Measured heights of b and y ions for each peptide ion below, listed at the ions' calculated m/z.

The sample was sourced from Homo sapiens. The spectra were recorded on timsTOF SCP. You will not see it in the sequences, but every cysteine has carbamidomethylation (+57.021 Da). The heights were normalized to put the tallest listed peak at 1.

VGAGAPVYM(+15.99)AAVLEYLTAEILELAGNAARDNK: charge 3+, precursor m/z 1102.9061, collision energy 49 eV
285.156,0.68 = b4
356.193,0.50 = b5
552.314,1.00 = b7
715.377,0.76 = b8
862.413,0.54 = b9
1029.544,0.62 = y10
1103.555,0.53 = b12
1378.202,0.50 = y25^2

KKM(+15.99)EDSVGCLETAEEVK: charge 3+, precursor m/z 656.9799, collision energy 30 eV
368.171,0.05 = b6^2
446.216,1.00 = b8^2
504.266,0.40 = y4
575.304,0.55 = y5
617.803,0.38 = y11^2
648.302,0.10 = b5
676.351,0.45 = y6
805.394,0.89 = y7
891.424,0.54 = b8
918.478,0.30 = y8

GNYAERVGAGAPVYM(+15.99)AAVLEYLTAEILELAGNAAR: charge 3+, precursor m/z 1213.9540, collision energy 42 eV
488.258,1.00 = y5
559.295,1.00 = y6
672.379,0.89 = y7
801.421,0.64 = y8
914.505,0.75 = y9
1046.501,0.47 = b11